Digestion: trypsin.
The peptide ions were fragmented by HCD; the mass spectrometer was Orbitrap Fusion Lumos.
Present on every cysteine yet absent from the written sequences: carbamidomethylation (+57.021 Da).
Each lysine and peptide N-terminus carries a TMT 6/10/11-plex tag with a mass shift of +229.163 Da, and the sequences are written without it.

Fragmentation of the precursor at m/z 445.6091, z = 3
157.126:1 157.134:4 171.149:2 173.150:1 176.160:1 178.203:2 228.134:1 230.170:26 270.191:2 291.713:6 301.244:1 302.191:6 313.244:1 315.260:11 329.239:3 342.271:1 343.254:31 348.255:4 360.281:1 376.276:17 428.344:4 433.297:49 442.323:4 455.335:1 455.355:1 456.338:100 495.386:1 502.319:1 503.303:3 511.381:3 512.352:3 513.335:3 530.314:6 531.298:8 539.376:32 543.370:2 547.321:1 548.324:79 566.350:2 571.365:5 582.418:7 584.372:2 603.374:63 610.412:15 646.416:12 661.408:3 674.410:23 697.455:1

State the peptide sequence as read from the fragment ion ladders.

Precursor neutral mass is 1333.805 Da (m/z 445.6091, charge state 3+).

y fragments, read from the C-terminus, starting with one water and one proton (19.018):
y1 376.276: +357.258 = K(+229.16)
y2 433.297: +57.021 = G
y3 548.324: +115.027 = a mass that would fit D
y4 661.408: +113.084 = L/I
From the final y ion to the whole peptide (MH+): 673.40 = unidentified residues

b series, read from the N-terminus, starting from a proton (1.007):
b1 343.254: +342.247 = L/I with the terminal +229.16
b2 456.338: +113.084 = L/I
b3 603.374: +147.036 = M(+15.99)
b4 674.410: +71.036 = A

These steps get as far as LLM[Oxidation]AL(115.027 Da)GK, leaving the gaps open. L stands for leucine or isoleucine, which have the same mass.

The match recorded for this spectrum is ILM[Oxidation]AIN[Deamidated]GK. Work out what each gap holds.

115.027: N[Deamidated], 115.027 by calculation
Its calculated mass is 1333.805 Da, and the precursor gives 1333.805.

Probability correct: 0.99
Ion assignments:
  376.276 y1 +K
  433.297 y2 +G
  548.324 y3 +N[Deamidated]
  661.408 y4 +I
  343.254 b1 +I
  456.338 b2 +L
  603.374 b3 +M[Oxidation]
  674.410 b4 +A
  530.314 y3-H2O
  531.298 y3-NH3
  539.376 b3-CH4SO
  610.412 b4-CH4SO
  315.260 a1
  428.344 a2
  646.416 a4
  230.170 tag ion